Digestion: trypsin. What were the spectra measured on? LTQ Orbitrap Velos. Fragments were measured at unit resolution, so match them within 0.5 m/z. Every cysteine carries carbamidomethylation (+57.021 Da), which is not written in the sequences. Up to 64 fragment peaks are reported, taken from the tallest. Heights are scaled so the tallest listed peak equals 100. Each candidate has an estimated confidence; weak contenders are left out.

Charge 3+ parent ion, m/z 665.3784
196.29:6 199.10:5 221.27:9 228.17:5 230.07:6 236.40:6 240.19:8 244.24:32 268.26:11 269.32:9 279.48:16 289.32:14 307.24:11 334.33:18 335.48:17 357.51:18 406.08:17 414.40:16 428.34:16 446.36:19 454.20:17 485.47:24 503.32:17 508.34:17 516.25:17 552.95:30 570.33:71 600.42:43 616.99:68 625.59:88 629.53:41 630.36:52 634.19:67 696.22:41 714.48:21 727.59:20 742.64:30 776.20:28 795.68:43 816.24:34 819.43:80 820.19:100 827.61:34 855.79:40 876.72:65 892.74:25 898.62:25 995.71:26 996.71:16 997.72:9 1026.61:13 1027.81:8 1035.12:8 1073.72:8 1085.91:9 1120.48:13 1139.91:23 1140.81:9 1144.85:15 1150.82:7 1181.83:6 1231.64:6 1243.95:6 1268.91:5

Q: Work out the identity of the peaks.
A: y2 (244.24); y3 (357.51); y4 (414.40); y8++ (428.34); y5 (485.47); b11++ (570.33); b7 (714.48); y7 (742.64); b16++ (819.43); b8 (827.61); y8 (855.79); b9 (898.62); b10 (1026.61); b10 M+1 (1027.81); b11 (1139.91); b11 M+1 (1140.81); y11-NH3 (1150.82)

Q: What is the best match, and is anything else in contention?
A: DPSSTLLIAQLLQEAGLPK (near certain)